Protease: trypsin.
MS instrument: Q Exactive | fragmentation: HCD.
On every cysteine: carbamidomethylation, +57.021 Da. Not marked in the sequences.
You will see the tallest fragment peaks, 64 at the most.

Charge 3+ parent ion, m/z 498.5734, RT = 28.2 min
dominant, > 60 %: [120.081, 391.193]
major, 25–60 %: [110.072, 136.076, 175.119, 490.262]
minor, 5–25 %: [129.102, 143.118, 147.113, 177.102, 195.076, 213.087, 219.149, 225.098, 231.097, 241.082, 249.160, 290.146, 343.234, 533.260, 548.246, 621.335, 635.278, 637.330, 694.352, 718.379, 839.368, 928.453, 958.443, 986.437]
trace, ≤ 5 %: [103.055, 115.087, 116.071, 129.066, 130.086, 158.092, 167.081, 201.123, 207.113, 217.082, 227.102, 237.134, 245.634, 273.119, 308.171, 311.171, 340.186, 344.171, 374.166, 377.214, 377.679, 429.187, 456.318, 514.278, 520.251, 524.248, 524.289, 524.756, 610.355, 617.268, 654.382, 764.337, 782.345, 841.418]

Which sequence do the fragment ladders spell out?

The neutral mass of the precursor (m/z 498.5734, 3+) is 1492.698 Da.

We read the y series from the C-terminus, starting from water plus a proton (19.018):
y1 175.119: +156.101 = R
y2 290.146: +115.027 = D
y3 391.193: +101.047 = T
y4 490.262: +99.069 = V
y5 637.330: +147.068 = F
y6 694.352: +57.022 = G
y7 841.418: +147.066 = F
y8 928.453: +87.035 = S
Subtract the last y ion from the whole peptide (MH+): 565.25 = a gap, not read here

Result: [565.25]SFGFVTDR, incomplete where a mass is shown.

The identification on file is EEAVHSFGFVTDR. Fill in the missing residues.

565.25: EEAVH, 565.250 by calculation
Total: 1492.695 Da calculated, 1492.698 Da from the precursor.

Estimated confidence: 99%
Annotation:
- y1 +R, 175.119
- y2 +D, 290.146
- y3 +T, 391.193
- y4 +V, 490.262
- y4++, 245.634
- y5 +F, 637.330
- y6 +G, 694.352
- y7 +F, 841.418
- y8 +S, 928.453
- y9++ +H, 533.260
- y1-NH3, 158.092
- y2-NH3, 273.119
- y3-NH3, 374.166
- y9-H2O++, 524.248
- b2-H2O, 241.082
- b5-H2O, 548.246
- b6-H2O, 635.278
- b7-H2O, 782.345
- b8-H2O, 839.368
- b9-H2O, 986.437
- a2, 231.097
- internal VT, 201.123
- internal TD, 217.082
- internal HS, 225.098
- internal VH, 237.134
- internal AVH, 308.171
- internal HSFG, 429.187
- immonium H, 110.072
- immonium F, 120.081